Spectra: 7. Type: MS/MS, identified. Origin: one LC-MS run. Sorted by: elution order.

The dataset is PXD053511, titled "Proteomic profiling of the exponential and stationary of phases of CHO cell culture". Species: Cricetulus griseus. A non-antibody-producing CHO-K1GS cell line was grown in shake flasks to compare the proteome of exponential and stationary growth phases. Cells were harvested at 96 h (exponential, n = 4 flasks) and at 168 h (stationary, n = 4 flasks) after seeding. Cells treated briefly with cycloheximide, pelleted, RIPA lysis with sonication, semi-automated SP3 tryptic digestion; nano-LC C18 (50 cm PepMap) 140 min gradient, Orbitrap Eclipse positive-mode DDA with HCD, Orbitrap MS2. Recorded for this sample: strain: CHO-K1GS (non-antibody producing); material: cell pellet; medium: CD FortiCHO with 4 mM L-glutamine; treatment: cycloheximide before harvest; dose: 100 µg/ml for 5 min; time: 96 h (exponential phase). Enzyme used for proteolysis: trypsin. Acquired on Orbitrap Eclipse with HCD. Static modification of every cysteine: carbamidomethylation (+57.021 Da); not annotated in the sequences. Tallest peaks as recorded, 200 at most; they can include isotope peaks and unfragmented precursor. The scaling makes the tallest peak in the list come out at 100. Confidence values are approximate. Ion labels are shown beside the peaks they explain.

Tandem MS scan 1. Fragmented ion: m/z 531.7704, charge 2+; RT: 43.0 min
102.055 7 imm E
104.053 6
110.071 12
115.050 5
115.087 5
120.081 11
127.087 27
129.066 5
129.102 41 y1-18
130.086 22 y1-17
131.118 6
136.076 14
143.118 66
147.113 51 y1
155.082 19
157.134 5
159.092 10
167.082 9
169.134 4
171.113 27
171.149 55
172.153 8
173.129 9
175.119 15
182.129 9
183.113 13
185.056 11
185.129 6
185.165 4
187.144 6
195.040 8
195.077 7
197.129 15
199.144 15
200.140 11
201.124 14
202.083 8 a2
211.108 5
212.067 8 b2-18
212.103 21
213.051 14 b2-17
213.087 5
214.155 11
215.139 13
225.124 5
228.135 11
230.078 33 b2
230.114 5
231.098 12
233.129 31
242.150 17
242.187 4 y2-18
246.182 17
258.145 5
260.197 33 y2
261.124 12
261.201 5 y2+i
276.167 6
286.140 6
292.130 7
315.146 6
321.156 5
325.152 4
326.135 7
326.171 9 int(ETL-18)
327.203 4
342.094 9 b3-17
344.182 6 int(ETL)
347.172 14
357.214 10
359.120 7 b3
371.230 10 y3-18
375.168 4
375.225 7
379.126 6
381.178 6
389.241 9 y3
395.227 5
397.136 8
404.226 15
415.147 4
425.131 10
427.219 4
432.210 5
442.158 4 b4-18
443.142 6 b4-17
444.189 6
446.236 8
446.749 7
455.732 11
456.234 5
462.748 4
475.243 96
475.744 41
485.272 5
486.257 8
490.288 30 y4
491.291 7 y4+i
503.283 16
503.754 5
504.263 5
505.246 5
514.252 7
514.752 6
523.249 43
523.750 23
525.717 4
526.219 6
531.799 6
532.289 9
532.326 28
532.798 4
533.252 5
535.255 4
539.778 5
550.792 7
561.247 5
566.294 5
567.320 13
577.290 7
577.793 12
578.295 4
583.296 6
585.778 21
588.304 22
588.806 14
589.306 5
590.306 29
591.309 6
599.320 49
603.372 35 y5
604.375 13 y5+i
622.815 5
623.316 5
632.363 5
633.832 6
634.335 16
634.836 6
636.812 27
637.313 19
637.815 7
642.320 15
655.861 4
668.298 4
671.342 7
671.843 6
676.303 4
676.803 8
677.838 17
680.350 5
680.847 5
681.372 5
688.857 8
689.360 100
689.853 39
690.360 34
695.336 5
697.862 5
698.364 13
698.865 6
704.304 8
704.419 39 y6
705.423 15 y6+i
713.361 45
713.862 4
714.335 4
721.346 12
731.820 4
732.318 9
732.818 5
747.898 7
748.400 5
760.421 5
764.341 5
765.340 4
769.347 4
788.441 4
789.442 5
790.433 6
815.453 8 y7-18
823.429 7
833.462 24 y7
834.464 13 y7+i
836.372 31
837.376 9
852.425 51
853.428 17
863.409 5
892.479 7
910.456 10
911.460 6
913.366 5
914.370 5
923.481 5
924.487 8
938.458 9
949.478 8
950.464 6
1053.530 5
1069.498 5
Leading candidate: DNETLTELK (firm, 99%)
Probable second peptide in the scan: QVDMWQTR, 2+, precursor 532.25. Ions: y1 at 175.119; b2 at 228.135; y2 at 276.167; y3 at 404.226; y4 at 590.306; y5 at 721.346; y6 at 836.372

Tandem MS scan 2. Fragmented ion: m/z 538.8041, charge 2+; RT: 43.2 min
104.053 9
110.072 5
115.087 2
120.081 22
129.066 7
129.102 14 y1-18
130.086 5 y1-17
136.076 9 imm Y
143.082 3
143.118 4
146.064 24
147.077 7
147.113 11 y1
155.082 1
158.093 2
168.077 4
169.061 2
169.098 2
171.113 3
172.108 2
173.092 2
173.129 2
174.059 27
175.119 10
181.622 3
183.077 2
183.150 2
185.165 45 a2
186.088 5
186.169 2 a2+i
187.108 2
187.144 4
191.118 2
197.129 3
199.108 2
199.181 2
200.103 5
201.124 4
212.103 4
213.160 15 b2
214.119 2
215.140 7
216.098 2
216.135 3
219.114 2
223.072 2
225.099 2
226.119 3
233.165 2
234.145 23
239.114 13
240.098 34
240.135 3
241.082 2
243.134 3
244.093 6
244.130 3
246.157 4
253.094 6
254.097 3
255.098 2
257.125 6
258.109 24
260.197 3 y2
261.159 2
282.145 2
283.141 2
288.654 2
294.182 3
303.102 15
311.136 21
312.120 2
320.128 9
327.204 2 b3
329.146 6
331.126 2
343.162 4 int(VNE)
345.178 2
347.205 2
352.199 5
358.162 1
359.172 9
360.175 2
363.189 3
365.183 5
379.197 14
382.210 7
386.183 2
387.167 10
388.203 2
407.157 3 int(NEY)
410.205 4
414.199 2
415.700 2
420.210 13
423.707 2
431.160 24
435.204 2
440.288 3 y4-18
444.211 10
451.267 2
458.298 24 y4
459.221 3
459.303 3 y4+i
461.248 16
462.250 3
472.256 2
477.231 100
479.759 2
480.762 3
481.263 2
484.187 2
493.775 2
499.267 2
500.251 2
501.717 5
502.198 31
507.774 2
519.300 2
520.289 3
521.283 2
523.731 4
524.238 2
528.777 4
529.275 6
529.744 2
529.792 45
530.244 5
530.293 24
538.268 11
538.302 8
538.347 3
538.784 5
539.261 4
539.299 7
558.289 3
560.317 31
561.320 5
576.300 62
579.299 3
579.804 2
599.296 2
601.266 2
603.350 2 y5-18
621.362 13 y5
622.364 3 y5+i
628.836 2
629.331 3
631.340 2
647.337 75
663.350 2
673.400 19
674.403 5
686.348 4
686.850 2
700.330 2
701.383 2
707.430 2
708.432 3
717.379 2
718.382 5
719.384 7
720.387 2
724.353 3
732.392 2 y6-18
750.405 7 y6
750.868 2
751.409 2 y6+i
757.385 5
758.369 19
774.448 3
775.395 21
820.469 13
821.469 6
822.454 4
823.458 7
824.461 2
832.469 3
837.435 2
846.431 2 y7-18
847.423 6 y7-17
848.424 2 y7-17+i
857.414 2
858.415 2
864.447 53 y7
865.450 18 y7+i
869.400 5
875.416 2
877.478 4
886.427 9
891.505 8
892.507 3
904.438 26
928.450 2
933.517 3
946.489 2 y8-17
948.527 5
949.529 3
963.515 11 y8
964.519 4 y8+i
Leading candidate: IVNEYPTLK (firm, 99%)
Probable second peptide in the scan: QGAFLVNTAR, 2+, precursor 538.80. Ions: y1 at 175.119; b2 at 186.088; y2 at 246.157; b3 at 257.125; y3 at 347.205; y4 at 461.248; y5 at 560.317; y6 at 673.400; y7 at 820.469; y8 at 891.505; y9 at 948.527

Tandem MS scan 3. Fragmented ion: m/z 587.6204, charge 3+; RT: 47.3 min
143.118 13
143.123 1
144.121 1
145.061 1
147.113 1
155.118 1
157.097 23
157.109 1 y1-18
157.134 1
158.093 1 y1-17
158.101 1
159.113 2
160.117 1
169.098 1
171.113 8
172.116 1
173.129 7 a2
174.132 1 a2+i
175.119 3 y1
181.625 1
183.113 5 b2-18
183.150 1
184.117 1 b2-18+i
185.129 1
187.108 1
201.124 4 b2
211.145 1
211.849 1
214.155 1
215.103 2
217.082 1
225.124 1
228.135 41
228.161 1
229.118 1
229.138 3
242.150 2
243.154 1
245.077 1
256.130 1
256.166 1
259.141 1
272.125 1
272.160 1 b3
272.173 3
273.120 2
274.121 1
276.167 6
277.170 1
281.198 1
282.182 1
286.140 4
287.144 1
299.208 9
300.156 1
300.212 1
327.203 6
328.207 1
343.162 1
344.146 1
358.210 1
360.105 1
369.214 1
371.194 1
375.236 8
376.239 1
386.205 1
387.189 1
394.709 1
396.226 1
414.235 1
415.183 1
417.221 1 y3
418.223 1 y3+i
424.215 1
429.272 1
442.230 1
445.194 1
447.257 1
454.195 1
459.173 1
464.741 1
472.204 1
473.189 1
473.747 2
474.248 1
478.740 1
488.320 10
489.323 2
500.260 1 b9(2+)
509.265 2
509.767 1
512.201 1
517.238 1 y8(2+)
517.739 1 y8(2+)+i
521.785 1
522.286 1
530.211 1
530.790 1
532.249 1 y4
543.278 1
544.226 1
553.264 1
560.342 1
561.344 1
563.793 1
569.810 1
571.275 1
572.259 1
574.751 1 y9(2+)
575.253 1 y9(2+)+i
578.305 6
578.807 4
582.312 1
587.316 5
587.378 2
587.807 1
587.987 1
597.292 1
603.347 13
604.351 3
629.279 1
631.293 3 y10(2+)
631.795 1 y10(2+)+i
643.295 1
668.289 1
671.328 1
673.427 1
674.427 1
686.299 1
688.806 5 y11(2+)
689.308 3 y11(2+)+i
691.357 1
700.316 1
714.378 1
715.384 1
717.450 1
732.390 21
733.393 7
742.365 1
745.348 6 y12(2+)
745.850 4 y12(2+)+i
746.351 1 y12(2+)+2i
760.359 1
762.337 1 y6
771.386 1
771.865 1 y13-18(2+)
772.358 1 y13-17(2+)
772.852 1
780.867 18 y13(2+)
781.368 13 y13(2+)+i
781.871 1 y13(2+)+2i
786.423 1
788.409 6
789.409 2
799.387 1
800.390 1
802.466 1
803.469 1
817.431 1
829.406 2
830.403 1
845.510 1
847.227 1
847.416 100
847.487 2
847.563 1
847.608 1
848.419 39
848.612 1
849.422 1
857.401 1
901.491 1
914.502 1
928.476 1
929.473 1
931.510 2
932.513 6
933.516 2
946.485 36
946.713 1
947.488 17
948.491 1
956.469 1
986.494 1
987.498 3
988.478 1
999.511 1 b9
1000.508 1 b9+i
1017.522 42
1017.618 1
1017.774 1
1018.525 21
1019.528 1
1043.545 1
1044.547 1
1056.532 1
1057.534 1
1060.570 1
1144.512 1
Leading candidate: SLALDIDRDTEDQNR (good, 90%)
Probable second peptide in the scan: GVAVDEDIVTR, 2+, precursor 587.31. Ions: b2 at 157.097; b3 at 228.135; y2 at 276.167; b4 at 327.203; y3 at 375.236; b5 at 442.230; y4 at 488.320; b6 at 571.275; y5 at 603.347; b7 at 686.299; y6 at 732.390; b8 at 799.387; y7 at 847.416; y8 at 946.485; y9 at 1017.522

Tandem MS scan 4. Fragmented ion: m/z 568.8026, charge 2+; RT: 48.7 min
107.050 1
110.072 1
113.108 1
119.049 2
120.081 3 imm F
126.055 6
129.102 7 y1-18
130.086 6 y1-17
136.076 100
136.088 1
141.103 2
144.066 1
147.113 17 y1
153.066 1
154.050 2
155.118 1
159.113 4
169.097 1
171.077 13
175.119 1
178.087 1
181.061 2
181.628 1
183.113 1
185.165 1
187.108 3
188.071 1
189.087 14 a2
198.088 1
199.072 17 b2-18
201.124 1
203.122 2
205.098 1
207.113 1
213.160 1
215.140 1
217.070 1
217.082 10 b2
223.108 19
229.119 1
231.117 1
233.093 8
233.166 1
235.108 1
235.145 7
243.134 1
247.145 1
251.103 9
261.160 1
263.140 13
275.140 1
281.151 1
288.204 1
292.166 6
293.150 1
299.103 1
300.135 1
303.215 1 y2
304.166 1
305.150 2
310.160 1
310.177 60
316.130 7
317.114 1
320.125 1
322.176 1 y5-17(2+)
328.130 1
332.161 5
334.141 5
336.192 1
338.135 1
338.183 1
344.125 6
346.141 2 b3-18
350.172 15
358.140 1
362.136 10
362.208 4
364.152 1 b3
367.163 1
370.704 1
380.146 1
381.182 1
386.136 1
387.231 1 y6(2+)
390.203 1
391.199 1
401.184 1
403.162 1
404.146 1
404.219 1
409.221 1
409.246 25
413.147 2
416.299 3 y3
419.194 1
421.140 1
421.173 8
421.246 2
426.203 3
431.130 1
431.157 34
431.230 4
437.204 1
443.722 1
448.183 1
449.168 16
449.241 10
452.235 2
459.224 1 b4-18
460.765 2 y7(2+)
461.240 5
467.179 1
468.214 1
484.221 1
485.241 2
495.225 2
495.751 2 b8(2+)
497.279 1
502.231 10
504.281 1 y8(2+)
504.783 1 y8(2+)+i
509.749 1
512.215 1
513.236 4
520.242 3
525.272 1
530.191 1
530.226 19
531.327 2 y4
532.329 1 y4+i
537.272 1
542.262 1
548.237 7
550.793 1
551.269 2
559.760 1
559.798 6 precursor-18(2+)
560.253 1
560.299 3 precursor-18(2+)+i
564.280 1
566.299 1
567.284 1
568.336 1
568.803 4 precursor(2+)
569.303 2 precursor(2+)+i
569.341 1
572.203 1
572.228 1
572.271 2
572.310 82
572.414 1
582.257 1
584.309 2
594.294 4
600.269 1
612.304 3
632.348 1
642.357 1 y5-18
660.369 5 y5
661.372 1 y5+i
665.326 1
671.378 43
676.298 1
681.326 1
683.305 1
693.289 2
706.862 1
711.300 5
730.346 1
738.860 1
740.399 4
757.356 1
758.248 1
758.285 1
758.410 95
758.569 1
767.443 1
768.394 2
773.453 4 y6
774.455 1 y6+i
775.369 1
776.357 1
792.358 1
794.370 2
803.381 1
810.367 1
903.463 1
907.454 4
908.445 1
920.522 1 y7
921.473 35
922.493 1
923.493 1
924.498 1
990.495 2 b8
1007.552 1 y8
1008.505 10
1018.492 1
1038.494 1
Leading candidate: ESFLEDIRK (good, 90%)
Probable second peptide in the scan: ESYSVYVYK, 2+, precursor 569.28. Ions: y2 at 310.177; b3 at 380.146; y3 at 409.246; b4 at 467.179; y4 at 572.310; y5 at 671.378; y6 at 758.410; y7 at 921.473; y8 at 1008.505

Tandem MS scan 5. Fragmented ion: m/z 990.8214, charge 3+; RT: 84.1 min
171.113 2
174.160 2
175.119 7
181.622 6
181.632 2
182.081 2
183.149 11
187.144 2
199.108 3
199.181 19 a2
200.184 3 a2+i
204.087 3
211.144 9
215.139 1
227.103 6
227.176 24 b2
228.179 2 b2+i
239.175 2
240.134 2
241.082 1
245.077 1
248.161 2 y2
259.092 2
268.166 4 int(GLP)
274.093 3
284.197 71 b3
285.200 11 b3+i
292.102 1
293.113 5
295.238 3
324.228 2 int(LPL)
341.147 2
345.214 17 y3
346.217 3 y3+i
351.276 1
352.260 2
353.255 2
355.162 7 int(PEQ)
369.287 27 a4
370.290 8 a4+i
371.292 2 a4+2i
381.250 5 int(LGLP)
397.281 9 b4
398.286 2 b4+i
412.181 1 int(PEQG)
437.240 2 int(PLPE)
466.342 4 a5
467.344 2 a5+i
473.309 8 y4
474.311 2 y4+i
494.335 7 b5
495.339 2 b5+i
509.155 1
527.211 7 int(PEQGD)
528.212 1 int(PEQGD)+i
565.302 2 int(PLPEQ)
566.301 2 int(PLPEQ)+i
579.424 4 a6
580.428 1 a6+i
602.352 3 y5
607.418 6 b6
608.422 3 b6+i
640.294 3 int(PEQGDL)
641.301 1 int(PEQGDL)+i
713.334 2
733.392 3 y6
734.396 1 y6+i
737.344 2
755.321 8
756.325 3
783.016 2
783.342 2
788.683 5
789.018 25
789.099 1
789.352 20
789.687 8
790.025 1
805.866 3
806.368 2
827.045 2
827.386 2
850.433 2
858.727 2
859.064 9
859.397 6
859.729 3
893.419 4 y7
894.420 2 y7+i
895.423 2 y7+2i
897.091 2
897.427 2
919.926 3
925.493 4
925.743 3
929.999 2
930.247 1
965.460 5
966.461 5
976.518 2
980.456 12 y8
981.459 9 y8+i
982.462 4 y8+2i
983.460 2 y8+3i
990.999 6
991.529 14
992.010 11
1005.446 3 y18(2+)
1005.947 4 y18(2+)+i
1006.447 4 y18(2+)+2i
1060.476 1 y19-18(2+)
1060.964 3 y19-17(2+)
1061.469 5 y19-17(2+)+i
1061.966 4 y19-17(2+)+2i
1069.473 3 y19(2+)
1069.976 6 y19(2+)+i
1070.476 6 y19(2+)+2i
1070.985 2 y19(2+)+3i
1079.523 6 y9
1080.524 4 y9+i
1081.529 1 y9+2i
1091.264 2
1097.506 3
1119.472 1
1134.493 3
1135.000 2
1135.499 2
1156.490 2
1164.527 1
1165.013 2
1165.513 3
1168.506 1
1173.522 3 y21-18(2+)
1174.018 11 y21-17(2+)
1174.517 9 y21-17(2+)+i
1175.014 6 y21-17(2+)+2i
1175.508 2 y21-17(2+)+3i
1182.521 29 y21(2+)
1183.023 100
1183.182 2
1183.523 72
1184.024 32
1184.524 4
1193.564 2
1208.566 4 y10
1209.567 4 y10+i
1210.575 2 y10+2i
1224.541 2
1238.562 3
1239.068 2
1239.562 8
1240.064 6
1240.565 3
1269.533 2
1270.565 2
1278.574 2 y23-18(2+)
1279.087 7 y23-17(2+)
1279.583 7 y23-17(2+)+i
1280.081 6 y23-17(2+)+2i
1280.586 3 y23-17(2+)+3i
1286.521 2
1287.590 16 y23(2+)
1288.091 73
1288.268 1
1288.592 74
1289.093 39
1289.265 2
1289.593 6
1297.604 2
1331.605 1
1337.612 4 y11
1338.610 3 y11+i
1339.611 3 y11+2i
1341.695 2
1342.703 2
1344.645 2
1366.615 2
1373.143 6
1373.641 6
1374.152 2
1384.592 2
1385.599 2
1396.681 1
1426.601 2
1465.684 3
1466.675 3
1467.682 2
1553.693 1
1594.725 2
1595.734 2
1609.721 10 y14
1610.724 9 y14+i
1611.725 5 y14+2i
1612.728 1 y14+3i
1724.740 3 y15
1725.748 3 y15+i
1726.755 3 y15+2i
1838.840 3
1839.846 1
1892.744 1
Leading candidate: LLGLPLPEQGDLDGSQEEVSCMEKPTK (firm, 99%)

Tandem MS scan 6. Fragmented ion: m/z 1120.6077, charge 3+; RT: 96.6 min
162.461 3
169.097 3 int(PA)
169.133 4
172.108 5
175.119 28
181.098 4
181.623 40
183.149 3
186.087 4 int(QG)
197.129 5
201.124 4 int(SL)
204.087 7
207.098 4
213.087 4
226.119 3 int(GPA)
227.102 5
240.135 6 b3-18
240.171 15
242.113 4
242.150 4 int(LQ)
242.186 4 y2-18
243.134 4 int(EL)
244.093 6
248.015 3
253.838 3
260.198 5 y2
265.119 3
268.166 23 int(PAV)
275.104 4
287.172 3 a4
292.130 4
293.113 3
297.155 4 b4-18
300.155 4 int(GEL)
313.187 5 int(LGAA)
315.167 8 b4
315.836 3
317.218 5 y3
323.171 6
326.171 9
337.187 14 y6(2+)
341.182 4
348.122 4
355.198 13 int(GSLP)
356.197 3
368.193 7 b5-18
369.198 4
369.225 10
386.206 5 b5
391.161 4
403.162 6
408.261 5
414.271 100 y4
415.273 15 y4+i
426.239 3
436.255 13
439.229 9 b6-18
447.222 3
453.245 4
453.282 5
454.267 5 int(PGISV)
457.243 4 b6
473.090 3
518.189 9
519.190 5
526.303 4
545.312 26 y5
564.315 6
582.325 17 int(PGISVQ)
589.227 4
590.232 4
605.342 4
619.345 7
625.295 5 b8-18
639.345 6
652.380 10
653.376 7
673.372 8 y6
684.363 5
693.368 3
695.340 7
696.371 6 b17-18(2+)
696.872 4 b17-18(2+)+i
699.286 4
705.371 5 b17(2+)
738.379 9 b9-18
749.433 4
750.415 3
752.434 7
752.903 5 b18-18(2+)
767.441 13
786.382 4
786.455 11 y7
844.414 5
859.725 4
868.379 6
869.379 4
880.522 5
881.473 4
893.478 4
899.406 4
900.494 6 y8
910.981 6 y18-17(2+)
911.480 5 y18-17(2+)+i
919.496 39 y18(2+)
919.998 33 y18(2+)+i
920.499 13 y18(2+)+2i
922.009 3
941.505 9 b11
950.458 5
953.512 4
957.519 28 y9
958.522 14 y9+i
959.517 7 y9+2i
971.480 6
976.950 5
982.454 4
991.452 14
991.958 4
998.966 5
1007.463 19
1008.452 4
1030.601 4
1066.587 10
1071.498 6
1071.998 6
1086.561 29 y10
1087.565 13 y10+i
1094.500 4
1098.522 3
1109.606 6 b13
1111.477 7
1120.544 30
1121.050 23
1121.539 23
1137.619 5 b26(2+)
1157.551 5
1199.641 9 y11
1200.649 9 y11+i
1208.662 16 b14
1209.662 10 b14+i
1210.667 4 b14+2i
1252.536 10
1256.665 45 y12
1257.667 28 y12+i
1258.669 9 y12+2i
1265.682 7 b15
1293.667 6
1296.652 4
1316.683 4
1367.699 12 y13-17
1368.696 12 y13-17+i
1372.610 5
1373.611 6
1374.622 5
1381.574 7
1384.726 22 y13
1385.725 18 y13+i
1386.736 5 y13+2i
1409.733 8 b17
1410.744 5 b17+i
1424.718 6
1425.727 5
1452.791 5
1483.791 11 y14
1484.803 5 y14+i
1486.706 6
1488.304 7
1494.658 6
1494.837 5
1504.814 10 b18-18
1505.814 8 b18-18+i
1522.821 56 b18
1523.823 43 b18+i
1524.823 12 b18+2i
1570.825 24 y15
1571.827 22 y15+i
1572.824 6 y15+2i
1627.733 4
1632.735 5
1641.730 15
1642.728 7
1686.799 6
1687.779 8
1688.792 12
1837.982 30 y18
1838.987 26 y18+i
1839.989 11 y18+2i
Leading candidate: GSLGAAGELKGPAVGGSLPGISVQGLEGNLQMPGIK (firm, 99%)

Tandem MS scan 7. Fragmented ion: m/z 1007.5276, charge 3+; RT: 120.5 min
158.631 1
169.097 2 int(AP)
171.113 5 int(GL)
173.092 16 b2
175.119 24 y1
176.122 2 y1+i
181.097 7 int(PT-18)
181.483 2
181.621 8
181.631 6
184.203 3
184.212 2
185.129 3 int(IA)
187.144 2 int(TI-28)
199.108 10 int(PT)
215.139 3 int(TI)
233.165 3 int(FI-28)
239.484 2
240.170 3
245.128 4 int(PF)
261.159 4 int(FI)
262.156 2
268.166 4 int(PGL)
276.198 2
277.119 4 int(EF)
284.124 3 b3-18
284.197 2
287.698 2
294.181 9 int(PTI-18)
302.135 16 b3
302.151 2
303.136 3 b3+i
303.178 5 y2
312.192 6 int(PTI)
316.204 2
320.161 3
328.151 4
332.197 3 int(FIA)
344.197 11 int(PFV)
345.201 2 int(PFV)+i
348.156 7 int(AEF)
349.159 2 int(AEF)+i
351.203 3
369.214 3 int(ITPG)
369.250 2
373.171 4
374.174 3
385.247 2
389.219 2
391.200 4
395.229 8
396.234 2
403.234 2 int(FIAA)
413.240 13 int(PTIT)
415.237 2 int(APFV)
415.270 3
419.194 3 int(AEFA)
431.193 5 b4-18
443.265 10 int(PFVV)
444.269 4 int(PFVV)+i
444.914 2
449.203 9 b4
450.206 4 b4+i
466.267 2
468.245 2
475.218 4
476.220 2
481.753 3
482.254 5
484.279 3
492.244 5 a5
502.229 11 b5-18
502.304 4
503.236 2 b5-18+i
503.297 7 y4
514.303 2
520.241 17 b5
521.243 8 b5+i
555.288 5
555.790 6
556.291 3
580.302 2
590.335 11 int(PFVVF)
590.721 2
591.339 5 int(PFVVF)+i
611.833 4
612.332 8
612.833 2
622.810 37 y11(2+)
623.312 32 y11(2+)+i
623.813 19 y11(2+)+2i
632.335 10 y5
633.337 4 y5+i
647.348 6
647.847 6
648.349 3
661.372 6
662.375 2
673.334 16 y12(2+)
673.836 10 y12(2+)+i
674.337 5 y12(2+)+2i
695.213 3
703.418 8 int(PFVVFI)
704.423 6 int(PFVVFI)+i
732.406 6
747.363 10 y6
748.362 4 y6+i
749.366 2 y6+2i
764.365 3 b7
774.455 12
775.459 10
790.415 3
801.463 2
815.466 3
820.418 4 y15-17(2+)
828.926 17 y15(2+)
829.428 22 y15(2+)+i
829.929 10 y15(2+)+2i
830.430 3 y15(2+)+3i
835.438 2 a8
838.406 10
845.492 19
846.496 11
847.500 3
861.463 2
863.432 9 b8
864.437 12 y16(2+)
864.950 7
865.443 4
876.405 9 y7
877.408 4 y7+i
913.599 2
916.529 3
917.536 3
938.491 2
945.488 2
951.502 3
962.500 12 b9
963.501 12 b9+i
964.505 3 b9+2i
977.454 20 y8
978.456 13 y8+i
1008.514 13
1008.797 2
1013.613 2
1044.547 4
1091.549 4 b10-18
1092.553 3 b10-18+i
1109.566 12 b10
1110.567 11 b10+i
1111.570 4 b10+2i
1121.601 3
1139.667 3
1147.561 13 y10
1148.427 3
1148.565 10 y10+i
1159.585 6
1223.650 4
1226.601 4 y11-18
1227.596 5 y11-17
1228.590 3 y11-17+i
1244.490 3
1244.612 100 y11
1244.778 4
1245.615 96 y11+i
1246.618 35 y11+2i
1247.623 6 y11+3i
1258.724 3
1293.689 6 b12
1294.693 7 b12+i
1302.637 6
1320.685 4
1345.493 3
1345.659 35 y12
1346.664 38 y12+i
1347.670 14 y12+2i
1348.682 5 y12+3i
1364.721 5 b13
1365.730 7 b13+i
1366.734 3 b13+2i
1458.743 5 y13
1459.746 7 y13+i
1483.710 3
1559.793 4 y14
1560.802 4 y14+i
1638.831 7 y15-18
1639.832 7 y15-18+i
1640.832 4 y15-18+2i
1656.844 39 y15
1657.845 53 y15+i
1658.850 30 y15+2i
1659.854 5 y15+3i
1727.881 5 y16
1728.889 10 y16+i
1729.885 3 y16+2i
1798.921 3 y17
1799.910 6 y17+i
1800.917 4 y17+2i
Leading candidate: TAEFAPFVVFIAAPTITPGLTEDESLQR (firm, 99%)